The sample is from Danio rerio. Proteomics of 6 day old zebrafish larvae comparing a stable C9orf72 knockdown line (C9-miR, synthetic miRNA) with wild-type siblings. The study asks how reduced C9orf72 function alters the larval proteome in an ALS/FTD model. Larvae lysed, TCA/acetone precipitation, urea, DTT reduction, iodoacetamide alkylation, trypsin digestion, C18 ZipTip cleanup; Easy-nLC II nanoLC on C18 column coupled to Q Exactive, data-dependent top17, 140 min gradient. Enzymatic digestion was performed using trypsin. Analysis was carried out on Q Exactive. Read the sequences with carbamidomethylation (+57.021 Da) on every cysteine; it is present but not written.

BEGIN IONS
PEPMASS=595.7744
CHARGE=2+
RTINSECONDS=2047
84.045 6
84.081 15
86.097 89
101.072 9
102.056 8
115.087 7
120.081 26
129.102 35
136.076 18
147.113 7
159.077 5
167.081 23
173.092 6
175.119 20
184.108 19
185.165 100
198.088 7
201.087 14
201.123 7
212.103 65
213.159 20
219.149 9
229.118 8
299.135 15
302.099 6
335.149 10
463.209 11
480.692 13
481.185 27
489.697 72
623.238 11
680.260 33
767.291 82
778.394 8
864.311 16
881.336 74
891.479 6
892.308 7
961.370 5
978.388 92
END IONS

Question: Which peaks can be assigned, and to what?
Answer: immonium Q-NH3 84.045; immonium L/I 86.097; immonium Q 101.072; y1+ 175.119; int. PN-CO 184.108; a2+ 185.165; int. PN 212.103; b2+ 213.159; int. PNS 299.135; y2+ 335.149; y3+ 463.209; y8-H2O++ 480.692; y8-NH3++ 481.185; y8++ 489.697; y4+ 623.238; y5+ 680.260; y6+ 767.291; y7-NH3+ 864.311; y7+ 881.336; y8+ 978.388

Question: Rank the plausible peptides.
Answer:
  VIPNSGCQCR - confident

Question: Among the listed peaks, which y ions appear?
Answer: y1, y2, y3, y4, y5, y6, y7 and y8.

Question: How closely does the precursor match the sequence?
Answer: Compared with the calculated m/z (595.7739), the error amounts to +0.9 ppm.